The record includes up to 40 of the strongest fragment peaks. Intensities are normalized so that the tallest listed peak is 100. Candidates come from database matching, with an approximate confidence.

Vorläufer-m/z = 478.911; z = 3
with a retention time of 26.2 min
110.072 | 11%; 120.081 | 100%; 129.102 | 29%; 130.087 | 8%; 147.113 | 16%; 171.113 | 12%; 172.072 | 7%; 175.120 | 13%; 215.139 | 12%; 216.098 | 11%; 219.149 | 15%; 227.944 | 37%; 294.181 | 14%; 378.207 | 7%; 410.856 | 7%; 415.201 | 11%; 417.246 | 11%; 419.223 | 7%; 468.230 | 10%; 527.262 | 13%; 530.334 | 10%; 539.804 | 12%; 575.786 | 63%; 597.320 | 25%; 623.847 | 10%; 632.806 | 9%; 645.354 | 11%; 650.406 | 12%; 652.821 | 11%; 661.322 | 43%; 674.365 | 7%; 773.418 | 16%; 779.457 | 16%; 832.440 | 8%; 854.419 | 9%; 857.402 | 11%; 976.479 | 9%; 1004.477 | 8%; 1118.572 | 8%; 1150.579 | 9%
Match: LGNPTDRNVC(pam)FK (0.75)
Precursor neutral mass: 1433.711 Da
Interpreted peaks:
  120.081 immonium F
  129.102 y1-H2O
  130.087 y1-NH3
  147.113 y1
  171.113 b2
  172.072 int GN
  294.181 y2
  419.223 y6^2
  468.230 y3
  527.262 y8^2
  575.786 y9^2
  632.806 y10^2
  661.322 y11^2
  1150.579 y9

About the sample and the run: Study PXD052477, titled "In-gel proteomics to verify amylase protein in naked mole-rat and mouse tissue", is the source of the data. Species in the dataset: Mus musculus and Heterocephalus glaber. Experimental condition: extract: in-gel tryptic digest. enzyme=trypsin. Fragmentation: HCD; instrument: Orbitrap Exploris 480.